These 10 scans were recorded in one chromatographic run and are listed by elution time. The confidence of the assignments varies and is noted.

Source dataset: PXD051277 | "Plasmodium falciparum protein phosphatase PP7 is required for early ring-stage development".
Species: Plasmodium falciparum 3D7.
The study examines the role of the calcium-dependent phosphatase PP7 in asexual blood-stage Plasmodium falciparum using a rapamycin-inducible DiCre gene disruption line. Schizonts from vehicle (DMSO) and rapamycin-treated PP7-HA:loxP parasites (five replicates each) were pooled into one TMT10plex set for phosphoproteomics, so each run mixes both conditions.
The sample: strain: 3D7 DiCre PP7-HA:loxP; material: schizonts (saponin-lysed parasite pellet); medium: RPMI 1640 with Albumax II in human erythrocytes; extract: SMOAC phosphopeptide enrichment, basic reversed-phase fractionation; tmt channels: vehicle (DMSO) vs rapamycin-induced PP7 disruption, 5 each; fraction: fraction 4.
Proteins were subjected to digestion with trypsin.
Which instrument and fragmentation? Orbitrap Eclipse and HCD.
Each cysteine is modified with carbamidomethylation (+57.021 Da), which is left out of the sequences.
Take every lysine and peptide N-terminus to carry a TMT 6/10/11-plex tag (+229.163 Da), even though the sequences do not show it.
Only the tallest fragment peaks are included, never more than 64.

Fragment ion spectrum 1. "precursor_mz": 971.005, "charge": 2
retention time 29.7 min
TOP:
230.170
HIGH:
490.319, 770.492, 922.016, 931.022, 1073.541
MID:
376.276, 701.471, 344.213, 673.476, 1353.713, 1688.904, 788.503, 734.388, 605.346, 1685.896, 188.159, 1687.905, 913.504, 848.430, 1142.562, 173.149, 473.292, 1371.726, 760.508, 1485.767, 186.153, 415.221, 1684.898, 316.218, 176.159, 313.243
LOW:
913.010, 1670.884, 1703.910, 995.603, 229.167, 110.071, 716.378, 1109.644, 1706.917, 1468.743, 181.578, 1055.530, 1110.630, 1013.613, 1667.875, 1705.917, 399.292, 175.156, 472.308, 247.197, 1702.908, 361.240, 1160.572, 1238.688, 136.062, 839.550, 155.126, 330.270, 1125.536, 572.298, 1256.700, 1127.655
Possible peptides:
1. NKS(+79.97)PQNEDNK (confident, 99%)
Monoisotopic mass: 1939.9973 Da
Intensity explained: 65%
Protein: histone acetyltransferase (PF3D7_0823300, Q8IB67)
Residues: 917-926
Measured neutral mass: 1939.995 Da
Explained peaks:
ion	m/z
cleaved tag	230.170
a1	316.218
b1	344.213
y1	376.276
y2-H2O	472.308
y2-NH3	473.292
y2	490.319
y3	605.346
a2	673.476
b2	701.471
y4-H2O	716.378
y4	734.388
b3-H3PO4	770.492
y5	848.430
precursor-H3PO4^2	922.016
b5-H3PO4	995.603
y7-H2O	1055.530
y7	1073.541
b6-H3PO4	1109.644
y8-H3PO4	1142.562
b7-H3PO4	1238.688
b8-H3PO4	1353.713

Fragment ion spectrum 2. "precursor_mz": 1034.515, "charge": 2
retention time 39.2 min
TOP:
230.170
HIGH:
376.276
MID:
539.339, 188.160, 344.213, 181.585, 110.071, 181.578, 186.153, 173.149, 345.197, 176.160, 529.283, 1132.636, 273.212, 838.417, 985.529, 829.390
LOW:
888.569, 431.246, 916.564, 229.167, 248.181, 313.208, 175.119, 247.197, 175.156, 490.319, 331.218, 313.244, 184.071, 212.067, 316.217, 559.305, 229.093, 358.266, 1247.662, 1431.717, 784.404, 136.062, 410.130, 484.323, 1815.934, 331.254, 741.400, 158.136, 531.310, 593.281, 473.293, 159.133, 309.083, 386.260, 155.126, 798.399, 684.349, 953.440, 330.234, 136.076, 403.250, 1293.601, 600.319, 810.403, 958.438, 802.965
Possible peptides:
1. NSQKTDDS(+79.97)DYK (confident, 99%)
Monoisotopic mass: 2067.0130 Da
Intensity explained: 56%
Protein: Uncharacterized protein (PF3D7_0924100, Q8I2R6)
Residues: 339-349
Measured neutral mass: 2067.015 Da
Explained peaks:
ion	m/z
immonium Y	136.076
cleaved tag	230.170
a1	316.217
b1	344.213
y1-H2O	358.266
y1	376.276
a2	403.250
b2	431.246
a3	531.310
y2	539.339
b3	559.305
y5-H3PO4	838.417
a4	888.569
b4	916.564
y6-H3PO4	953.440
precursor-H3PO4^2	985.529
b6	1132.636
b7	1247.662
b9-H3PO4	1431.717

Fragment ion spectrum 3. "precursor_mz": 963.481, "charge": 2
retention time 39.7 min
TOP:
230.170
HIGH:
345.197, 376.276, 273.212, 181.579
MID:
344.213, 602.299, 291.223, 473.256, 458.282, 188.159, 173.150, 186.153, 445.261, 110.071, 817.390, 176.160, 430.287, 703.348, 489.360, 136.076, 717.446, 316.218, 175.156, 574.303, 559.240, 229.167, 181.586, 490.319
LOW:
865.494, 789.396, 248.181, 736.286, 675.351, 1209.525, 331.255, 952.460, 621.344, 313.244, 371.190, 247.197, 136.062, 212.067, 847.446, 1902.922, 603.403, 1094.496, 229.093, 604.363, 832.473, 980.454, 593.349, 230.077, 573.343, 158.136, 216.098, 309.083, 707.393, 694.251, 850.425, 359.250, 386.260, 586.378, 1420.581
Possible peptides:
1. NEETNYNDNNIK (confident, 99%)
Monoisotopic mass: 1924.9532 Da
Intensity explained: 51%
Protein: K Homology domain-containing protein (PF3D7_1359600, A0A5K1K8U0)
Residues: 537-548
Measured neutral mass: 1924.947 Da
Explained peaks:
ion	m/z
immonium Y	136.076
cleaved tag	230.170
a1	316.218
b1	344.213
y1-NH3	359.250
y1	376.276
a2	445.261
b2	473.256
y2	489.360
a3	574.303
y3-NH3	586.378
b3	602.299
y3	603.403
a4	675.351
b4	703.348
y4	717.446
a5	789.396
b5	817.390
y5	832.473
a6	952.460
b6	980.454
b7	1094.496
b8	1209.525
b10-NH3	1420.581

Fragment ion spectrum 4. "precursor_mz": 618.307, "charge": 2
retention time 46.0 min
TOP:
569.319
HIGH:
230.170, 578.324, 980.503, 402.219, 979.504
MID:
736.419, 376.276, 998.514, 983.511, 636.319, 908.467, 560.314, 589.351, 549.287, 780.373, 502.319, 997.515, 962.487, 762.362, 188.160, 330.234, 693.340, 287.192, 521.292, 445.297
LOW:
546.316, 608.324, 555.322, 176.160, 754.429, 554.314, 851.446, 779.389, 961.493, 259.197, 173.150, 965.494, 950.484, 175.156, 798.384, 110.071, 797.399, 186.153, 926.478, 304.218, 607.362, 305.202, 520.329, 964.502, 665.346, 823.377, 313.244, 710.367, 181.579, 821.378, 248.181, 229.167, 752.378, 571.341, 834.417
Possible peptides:
1. GDFSGS(+79.97)K (confident, 98%)
Monoisotopic mass: 1234.6001 Da
Intensity explained: 54%
Protein: Pre-mRNA-splicing factor CWC24, putative (PF3D7_1443800, Q8IL33)
Residues: 127-133
Measured neutral mass: 1234.599 Da
Explained peaks:
ion	m/z
cleaved tag	230.170
a1	259.197
b1	287.192
y1	376.276
b2	402.219
y2-H3PO4	445.297
y3-H3PO4	502.319
a3	521.292
b3	549.287
precursor-H3PO4^2	569.319
y4-H3PO4	589.351
a4	608.324
b4	636.319
a5	665.346
b5	693.340
y5-H3PO4	736.419
b6-H3PO4	762.362
y6-H3PO4	851.446

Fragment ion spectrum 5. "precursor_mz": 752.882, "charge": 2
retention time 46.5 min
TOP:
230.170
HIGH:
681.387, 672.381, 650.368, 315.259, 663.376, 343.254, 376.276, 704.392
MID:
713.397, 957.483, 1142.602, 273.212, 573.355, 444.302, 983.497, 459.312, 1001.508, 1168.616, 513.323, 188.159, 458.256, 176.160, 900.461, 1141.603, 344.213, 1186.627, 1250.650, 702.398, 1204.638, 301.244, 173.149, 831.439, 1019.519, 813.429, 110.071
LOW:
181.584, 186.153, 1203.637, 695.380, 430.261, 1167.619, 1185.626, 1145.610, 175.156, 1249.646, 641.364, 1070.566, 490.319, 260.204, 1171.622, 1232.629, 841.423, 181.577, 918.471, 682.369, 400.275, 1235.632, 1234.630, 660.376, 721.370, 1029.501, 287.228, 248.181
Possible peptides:
1. NNISY(+79.97)NNK (tentative, 55%)
2. NNLSY(+79.97)NNK (doubtful, 20%)
3. NNLS(+79.97)YNNK (doubtful, 15%)
Measured neutral mass: 1503.749 Da
Explained peaks for the first candidate:
ion	m/z
cleaved tag	230.170
b1	344.213
y1	376.276
a2	430.261
b2	458.256
y2	490.319
y6-H2O	1029.501

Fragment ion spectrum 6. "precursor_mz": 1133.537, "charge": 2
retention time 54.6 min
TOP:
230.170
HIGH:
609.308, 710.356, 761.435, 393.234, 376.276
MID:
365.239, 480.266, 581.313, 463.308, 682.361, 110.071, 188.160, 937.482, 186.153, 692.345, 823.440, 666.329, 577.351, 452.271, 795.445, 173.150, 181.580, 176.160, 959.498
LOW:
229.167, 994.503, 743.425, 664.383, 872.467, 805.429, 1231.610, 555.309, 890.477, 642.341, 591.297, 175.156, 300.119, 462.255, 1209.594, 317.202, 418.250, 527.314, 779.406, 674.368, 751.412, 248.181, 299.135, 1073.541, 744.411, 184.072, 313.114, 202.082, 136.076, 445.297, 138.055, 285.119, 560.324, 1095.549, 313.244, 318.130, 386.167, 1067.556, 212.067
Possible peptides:
1. YSETINGTNS(+79.97)EPSNSK (confident, 99%)
Monoisotopic mass: 2265.0568 Da
Intensity explained: 82%
Protein: diphosphoinositol-pentakisphosphate 1-kinase (PF3D7_1430300, Q8ILG1)
Residues: 1506-1521
Measured neutral mass: 2265.059 Da
Explained peaks:
ion	m/z
immonium Y	136.076
internal SN-H2O	184.072
internal SN	202.082
cleaved tag	230.170
internal PSN	299.135
internal SET-H2O	300.119
internal SET	318.130
a1	365.239
y1	376.276
internal PSNS	386.167
b1	393.234
y2-H2O	445.297
a2	452.271
b2-H2O	462.255
y2	463.308
b2	480.266
y3-NH3	560.324
y3	577.351
a3	581.313
b3-H2O	591.297
b3	609.308
y4	664.383
a4	682.361
b4-H2O	692.345
b4	710.356
y5-H2O	743.425
y5-NH3	744.411
y5	761.435
a5	795.445
b5-H2O	805.429
b5	823.440
y6-H2O	872.467
y6	890.477
b6	937.482
y7-H3PO4	959.498
b7	994.503
a8	1067.556
y8-H3PO4	1073.541
b8	1095.549
b9	1209.594
y10-H3PO4	1231.610

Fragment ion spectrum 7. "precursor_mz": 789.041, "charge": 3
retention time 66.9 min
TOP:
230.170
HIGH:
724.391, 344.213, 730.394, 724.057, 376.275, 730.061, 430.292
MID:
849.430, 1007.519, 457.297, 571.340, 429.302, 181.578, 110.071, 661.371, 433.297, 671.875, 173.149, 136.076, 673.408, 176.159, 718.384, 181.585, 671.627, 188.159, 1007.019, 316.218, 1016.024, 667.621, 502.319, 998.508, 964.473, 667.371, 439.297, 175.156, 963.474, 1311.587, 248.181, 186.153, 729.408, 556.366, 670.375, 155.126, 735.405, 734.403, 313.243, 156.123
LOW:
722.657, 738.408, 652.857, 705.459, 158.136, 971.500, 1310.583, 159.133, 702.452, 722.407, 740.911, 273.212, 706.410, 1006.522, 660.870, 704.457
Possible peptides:
1. NINYDNYS(+79.97)DKS(+79.97)GK (fairly confident, 90%)
2. NINYDNY(+79.97)SDKS(+79.97)GK (doubtful, 5%)
The fragments leave the site open.
Monoisotopic mass: 2364.1009 Da
Intensity explained: 44%
Protein: Transcription elongation factor SPT6, putative (PF3D7_1406200, Q8IM32)
Residues: 1807-1819
Measured neutral mass: 2364.101 Da
Explained peaks for the first candidate:
ion	m/z
immonium Y	136.076
cleaved tag	230.170
a1	316.218
b1	344.213
y1	376.275
a2	429.302
y4-H3PO4^2	430.292
y2	433.297
b2	457.297
y3-H3PO4	502.319
b3	571.340
a4	706.410
b4	734.403
b5	849.430
b6	963.474
b6 M+1	964.473
b9-H3PO4	1310.583
b9-H3PO4 M+1	1311.587

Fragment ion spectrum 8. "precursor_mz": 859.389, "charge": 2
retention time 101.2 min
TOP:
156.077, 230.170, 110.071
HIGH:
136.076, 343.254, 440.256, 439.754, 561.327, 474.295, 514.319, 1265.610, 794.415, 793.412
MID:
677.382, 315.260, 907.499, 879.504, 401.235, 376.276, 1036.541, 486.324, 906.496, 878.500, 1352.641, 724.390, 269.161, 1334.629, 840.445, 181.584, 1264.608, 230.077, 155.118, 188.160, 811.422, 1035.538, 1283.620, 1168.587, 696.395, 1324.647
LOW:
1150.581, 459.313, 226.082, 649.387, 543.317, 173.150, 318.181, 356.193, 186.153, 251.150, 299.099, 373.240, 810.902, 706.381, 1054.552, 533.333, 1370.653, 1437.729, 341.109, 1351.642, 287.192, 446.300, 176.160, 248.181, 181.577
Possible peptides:
1. IMSYS(+79.97)IENDSIH (confident, 99%)
Monoisotopic mass: 1716.7633 Da
Intensity explained: 60%
Protein: Ankyrin-repeat protein, putative (PF3D7_0627100, C6KTA7)
Residues: 1701-1712
Measured neutral mass: 1716.763 Da
Explained peaks:
ion	m/z
immonium H	110.071
immonium Y	136.076
y1	156.077
internal ND	230.077
cleaved tag	230.170
y2-H2O	251.150
y2	269.161
a1	315.260
b1	343.254
y3	356.193
a2	446.300
b2	474.295
a3	533.333
b3-H2O	543.317
b3	561.327
a4	696.395
b4-H2O	706.381
b4	724.390
b5-H3PO4	793.412
b5-H3PO4 M+1	794.415
b6-H3PO4	906.496
b7-H3PO4	1035.538
b9-H3PO4	1264.608
b10-H3PO4	1351.642

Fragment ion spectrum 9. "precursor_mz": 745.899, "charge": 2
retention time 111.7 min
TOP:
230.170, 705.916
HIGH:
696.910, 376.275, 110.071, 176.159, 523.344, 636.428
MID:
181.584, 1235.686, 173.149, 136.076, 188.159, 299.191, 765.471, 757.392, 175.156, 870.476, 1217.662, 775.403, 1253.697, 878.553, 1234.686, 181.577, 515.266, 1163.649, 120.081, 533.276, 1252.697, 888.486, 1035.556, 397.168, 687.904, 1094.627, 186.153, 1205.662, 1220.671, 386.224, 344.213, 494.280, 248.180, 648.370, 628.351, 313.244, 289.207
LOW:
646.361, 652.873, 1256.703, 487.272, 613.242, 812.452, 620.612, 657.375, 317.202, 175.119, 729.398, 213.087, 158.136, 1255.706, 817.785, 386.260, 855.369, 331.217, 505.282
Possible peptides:
1. S(+79.97)SELELFK (confident, 98%)
Monoisotopic mass: 1489.7835 Da
Intensity explained: 44%
Protein: Uncharacterized protein (PF3D7_1002900, Q8IK07)
Residues: 18-25
Measured neutral mass: 1489.783 Da
Explained peaks:
ion	m/z
immonium F	120.081
cleaved tag	230.170
y1	376.275
b2-H3PO4	386.224
b1	397.168
b3-H3PO4	515.266
y2	523.344
b3	613.242
b4-H3PO4	628.351
y3	636.428
precursor-H3PO4^2	696.910
b5-H3PO4	757.392
y4	765.471
b5	855.369
b6-H3PO4	870.476
y5	878.553
y7	1094.627

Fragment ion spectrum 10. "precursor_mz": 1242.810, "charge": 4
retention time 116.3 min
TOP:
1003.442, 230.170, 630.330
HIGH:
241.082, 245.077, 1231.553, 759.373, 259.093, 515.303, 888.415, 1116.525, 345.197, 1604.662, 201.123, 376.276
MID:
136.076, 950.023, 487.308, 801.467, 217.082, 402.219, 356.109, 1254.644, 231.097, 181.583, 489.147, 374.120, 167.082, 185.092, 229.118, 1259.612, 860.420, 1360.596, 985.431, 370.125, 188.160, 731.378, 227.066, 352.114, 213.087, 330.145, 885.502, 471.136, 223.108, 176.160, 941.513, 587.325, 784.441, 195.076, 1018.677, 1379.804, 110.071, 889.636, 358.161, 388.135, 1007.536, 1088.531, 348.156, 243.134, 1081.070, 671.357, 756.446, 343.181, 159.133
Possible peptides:
1. DGIDEEDIDEEDIEEEEEPSYFDEYNLS(+79.97)YEERKK (confident, 99%)
Monoisotopic mass: 4967.2054 Da
Intensity explained: 87%
Protein: Uncharacterized protein (PF3D7_1248700, Q8I4U7)
Residues: 574-607
Measured neutral mass: 4967.211 Da
Explained peaks:
ion	m/z
immonium Y	136.076
internal PS-H2O	167.082
internal PS	185.092
internal ID-CO	201.123
internal DE-CO	217.082
internal DE-H2O	227.066
internal ID	229.118
cleaved tag	230.170
internal EE-CO	231.097
internal EE-H2O	241.082
internal IE	243.134
internal DE	245.077
internal EE	259.093
internal PSY-H2O	330.145
b1	345.197
internal PSY	348.156
internal DEE-H2O	356.109
internal IDE	358.161
internal EEE-H2O	370.125
internal DEE	374.120
y1	376.276
internal EEE	388.135
b2	402.219
a3	487.308
internal DEED	489.147
b3	515.303
b4	630.330
a5	731.378
b5	759.373
a6	860.420
y10-H3PO4^2	885.502
b6	888.415
y3	889.636
y11-H3PO4^2	950.023
b7-H2O	985.431
b7	1003.442
y12-H3PO4^2	1007.536
y4	1018.677
y13-H3PO4^2	1081.070
a8	1088.531
b8	1116.525
b9	1231.553
y16-H3PO4^2	1254.644
b10	1360.596
y7-H3PO4	1379.804
b12	1604.662